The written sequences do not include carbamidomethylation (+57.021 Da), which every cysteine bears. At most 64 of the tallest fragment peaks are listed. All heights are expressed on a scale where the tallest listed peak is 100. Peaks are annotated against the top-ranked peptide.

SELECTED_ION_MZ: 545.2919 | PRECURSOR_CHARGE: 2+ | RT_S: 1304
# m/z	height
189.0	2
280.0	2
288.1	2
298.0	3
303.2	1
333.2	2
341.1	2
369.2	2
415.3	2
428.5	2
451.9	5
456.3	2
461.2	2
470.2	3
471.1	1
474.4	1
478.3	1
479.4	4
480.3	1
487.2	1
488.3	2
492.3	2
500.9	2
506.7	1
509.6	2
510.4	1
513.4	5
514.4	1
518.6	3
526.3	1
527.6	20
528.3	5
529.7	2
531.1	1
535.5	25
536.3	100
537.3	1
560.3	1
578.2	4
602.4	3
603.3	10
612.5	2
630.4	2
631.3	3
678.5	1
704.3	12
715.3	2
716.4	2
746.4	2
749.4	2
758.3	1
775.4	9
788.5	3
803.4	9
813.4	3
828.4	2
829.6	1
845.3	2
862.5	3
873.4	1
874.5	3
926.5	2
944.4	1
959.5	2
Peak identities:
| m/z | ion |
|---|---|
| 603.3 | y5 |
| 704.3 | y6 +T |
| 775.4 | y7 +A |
| 874.5 | y8 +V |
| 602.4 | b6 |
| 298.0 | b3-NH3 |
| 813.4 | b8-NH3 |
| 536.3 | prec-H2O++ |
Ranked matches:
#1 QSVATDEVLK (firm)
Precursor mass error: -1.9 ppm
Explained intensity: 47%
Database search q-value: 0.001
Precursor neutral mass: 1088.569 Da
Cleavage: one end was not made by the enzyme
Residues the ladder does not order: Q1-S2, E7-K10

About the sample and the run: Source organism: Bacillus subtilis subsp. subtilis str. 168. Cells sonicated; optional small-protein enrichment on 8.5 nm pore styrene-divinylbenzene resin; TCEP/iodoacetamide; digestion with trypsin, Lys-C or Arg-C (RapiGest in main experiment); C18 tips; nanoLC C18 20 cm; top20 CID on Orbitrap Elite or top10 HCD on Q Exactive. Experimental condition: strain: 168 trp+; material: cells (intracellular proteins); extract: Lys-C digest; method: LTQ Orbitrap Elite, CID. Protease used: trypsin. Frag. method: CID. The fragment scans are low resolution (about ±0.5 m/z).